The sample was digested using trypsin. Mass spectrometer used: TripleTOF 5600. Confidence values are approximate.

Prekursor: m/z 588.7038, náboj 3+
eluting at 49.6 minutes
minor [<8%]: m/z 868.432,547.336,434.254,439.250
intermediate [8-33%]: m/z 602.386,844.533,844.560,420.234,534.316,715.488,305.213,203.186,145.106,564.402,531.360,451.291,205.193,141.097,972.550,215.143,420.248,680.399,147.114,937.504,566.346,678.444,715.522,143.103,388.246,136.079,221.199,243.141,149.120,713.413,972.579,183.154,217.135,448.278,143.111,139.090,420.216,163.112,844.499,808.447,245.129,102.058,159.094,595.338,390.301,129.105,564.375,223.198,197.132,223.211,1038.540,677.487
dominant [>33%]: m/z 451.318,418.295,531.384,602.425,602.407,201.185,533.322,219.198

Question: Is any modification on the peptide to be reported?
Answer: Yes. Modification list: an iTRAQ 8-plex tag on the N-terminus and an iTRAQ 8-plex tag on K10.

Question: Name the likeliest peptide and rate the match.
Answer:
1. (+304.21)-ILAIELENLK(+304.21) (secure)

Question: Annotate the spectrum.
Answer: y1 at 451.32; y2 at 564.40; y3 at 678.44; b1 at 418.30; b2 at 531.38; b3 at 602.43; b4 at 715.49; b5 at 844.53; a1 at 390.30; intact tag at 305.21

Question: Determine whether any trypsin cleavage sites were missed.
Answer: No, none.

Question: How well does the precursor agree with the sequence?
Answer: Calc. m/z 588.7079, error -6.9 ppm.

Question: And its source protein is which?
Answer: Shootin-1 (SHTN1, A0ABI7WWJ3), residues 203 to 212.

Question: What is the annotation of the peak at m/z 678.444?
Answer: m/z 678.444 is labelled y3, which refers to the last 3 residues (NLK), charge 1+.